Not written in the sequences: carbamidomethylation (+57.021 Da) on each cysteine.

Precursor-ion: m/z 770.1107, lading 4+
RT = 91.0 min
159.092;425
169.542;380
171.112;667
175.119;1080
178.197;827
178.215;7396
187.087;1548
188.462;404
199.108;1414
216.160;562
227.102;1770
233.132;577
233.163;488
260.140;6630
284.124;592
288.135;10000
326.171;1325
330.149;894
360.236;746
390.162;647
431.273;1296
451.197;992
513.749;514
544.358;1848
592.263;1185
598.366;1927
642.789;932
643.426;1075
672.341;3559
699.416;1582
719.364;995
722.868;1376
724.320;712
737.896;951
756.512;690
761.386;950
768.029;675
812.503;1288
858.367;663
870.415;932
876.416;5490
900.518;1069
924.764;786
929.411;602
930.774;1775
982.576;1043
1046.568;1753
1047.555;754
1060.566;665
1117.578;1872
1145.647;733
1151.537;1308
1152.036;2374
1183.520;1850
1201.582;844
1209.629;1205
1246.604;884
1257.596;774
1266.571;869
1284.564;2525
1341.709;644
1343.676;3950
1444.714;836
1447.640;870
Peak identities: 159.092 -> imm W, 171.112 -> int(TP-CO), 175.119 -> y1, 199.108 -> int(TP), 227.102 -> int(PE), 260.140 -> a2, 284.124 -> int(PEG), 288.135 -> b2, 326.171 -> int(PEV), 360.236 -> y3, 431.273 -> y4, 451.197 -> b3, 544.358 -> y5, 643.426 -> y6, 672.341 -> y12++, 722.868 -> y13++, 768.029 -> y19+++, 876.416 -> y22+++, 900.518 -> y8, 930.774 -> y23+++, 1060.566 -> y9, 1117.578 -> y10, 1151.537 -> y19++, 1152.036 -> y19++ iso1, 1343.676 -> y12, 1444.714 -> y13
Suggested sequence: TWYPEVPRCEWETPEGCEQVLAGKR
Confidence: 0.98
Mods: only the fixed ones
Monoisotopic mass: 3076.4171 Da
Precursor mass error: -1.1 ppm
Share of listed intensity explained: 56%
Observed mass: 3076.414 Da
Residues whose order the peaks leave open: T1-W2, P4-V6, P7-E12, P14-E15, E18-Q19, G23-K24

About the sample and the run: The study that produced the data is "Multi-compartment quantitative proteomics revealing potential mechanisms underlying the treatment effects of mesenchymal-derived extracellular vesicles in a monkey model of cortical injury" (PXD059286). Sample species: Macaca mulatta. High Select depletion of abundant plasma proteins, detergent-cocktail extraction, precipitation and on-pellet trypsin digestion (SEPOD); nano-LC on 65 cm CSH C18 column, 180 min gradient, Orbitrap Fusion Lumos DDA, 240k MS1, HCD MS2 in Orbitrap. Recorded for this sample: material: depleted plasma; health: cortical injury of primary motor cortex; time: 14 days after injury (before second infusion). Proteins were subjected to digestion with trypsin. Acquisition: HCD on Orbitrap Fusion Lumos.